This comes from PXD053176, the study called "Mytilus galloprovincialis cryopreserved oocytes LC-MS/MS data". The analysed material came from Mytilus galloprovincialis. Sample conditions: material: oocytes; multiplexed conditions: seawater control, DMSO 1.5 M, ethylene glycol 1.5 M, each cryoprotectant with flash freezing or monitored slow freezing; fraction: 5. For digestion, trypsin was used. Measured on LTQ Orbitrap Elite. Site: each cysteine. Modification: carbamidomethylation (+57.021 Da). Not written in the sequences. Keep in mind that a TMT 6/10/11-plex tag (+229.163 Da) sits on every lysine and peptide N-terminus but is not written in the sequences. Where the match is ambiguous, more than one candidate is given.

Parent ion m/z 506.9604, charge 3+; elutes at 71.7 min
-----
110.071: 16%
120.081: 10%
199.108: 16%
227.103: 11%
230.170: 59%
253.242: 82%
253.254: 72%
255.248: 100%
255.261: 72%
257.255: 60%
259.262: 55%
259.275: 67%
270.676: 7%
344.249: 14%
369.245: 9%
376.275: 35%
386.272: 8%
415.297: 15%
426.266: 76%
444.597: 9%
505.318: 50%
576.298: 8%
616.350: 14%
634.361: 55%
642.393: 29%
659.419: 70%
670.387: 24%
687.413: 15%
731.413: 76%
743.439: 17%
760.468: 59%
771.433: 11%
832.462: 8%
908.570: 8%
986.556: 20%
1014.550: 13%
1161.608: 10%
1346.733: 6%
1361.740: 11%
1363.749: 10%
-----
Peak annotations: 731.41 [y4], 426.27 [b2-NH3], 659.42 [a4], 230.17 [tag ion], 634.36 [y3], 505.32 [y2], 376.28 [y1], 670.39 [b4-NH3], 986.56 [a7], 687.41 [b4], 415.30 [a2], 616.35 [y3-H2O], 1014.55 [b7], 771.43 [b5-NH3], 120.08 [imm F], 386.27 [b1], 832.46 [y5], 270.68 [b3^2+]
Leading candidate: RGPFTPEEK
Est. probability: 0.99
Calculated monoisotopic mass: 1517.8608 Da
Precursor error: -0.9 ppm
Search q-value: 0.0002
Neutral mass: 1517.859 Da